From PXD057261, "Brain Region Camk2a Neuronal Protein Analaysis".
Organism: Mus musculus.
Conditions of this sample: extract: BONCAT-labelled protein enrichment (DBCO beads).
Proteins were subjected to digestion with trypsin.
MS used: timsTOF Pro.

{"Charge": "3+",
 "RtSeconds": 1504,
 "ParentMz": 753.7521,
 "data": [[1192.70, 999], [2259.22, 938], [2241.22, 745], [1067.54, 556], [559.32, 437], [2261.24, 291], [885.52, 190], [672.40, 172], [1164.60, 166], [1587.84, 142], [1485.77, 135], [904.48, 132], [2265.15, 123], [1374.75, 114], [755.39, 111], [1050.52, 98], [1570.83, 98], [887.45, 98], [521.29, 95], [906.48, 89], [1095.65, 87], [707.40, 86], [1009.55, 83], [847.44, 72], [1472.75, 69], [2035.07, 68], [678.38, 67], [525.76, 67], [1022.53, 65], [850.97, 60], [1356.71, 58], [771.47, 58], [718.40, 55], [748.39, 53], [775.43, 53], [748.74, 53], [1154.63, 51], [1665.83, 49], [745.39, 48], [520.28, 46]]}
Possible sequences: no confident match
Measured neutral mass: 2258.234 Da